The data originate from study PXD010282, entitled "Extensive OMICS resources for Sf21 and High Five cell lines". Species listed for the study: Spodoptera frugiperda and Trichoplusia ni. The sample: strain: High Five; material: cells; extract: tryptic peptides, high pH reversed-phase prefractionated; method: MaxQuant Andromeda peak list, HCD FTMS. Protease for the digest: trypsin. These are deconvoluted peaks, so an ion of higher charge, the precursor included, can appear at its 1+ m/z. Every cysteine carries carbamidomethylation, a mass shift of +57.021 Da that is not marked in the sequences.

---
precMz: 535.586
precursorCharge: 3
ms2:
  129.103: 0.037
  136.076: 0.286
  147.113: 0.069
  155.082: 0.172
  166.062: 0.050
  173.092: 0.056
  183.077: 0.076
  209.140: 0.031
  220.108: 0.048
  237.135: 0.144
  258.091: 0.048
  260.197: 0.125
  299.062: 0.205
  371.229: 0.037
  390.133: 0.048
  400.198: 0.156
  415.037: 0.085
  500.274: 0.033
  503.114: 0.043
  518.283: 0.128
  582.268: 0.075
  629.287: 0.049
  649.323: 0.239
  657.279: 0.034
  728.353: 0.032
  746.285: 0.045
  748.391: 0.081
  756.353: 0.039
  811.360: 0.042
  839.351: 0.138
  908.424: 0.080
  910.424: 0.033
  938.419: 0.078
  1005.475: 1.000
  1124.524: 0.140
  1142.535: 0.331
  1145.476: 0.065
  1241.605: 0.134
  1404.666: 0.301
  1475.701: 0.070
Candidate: EAYVHPCVMEELK
P(correct): 99%
Mods: only the fixed ones | Formula: C70H109N17O22S2 | Explained intensity: 82% | Bonds covered: 11 of 12 | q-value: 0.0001 | Measured neutral mass: 1603.736 Da
Assigned peaks: 147.113 [y1]; 260.197 [y2]; 518.283 [y4]; 649.323 [y5]; 748.391 [y6]; 908.424 [y7]; 1005.475 [y8]; 1142.535 [y9]; 1241.605 [y10]; 1404.666 [y11]; 1475.701 [y12]; 129.103 [y1-H2O]; 371.229 [y3-H2O]; 500.274 [y4-H2O]; 1124.524 [y9-H2O]; 183.077 [b2-H2O]; 582.268 [b5-H2O]; 839.351 [b7-H2O]; 938.419 [b8-H2O]; 173.092 [a2]; 209.140 [int(VH-CO)]; 237.135 [int(VH)]; 258.091 [int(PC)]; 390.133 [int(MEE)]; 400.198 [int(YVH)]; 746.285 [int(PCVMEE)]; 136.076 [imm(Y)]